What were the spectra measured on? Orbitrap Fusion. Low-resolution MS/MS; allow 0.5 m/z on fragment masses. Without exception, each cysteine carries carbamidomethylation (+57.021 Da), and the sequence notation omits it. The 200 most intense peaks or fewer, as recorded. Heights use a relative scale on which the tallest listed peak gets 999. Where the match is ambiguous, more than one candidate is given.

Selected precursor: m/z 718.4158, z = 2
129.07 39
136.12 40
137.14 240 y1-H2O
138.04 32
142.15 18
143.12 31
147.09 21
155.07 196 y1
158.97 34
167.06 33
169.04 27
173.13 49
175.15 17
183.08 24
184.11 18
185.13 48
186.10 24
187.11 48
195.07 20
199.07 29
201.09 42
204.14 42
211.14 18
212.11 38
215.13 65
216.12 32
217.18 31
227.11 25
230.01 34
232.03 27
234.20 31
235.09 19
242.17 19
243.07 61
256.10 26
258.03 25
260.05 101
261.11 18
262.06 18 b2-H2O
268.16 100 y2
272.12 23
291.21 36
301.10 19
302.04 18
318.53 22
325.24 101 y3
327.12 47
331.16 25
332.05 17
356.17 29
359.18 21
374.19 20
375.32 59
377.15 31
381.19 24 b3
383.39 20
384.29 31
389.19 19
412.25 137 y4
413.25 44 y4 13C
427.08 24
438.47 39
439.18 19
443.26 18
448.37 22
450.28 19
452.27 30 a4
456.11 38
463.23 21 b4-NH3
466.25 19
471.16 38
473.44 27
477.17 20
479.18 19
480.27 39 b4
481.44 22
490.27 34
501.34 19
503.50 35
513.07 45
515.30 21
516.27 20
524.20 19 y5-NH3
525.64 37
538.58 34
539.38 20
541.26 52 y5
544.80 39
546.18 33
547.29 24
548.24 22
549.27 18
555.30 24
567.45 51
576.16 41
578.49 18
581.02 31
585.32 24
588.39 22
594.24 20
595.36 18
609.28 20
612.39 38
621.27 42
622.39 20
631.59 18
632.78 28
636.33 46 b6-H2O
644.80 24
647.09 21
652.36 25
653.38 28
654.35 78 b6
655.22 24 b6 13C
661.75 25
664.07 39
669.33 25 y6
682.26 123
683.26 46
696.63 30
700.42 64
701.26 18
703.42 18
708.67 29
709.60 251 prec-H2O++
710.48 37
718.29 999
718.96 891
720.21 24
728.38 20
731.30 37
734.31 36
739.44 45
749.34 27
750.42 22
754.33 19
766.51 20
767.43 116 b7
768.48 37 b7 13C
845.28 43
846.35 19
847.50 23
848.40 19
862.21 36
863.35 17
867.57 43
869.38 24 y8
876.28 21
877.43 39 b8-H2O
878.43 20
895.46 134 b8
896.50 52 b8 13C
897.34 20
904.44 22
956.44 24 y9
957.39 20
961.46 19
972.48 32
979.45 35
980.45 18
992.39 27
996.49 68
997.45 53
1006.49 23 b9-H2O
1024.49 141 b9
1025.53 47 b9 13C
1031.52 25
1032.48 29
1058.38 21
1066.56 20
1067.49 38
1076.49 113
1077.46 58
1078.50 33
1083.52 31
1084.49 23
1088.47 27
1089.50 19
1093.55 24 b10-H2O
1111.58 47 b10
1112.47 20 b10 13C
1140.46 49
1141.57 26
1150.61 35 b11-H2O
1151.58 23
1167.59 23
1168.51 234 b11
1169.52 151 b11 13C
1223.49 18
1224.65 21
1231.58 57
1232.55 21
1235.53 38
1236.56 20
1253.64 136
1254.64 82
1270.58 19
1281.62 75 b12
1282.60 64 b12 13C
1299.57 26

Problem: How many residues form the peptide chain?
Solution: The peptide is 13 residues long.

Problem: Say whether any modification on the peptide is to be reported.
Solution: Yes. Modification(s): a heavy SILAC label on R1 and a heavy SILAC label on K13.

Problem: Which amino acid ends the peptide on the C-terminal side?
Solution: Lysine, written K.

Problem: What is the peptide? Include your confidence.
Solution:
1) R[Label:13C(6)15N(4)]LTVSSLQESGLK[Label:13C(6)15N(2)]	high, 99%

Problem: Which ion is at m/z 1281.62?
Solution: m/z 1281.62 corresponds to b12, i.e. the first 12 residues (RLTVSSLQESGL), charge 1+.

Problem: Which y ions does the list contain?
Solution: y1, y2, y3, y4, y5, y6, y8 and y9.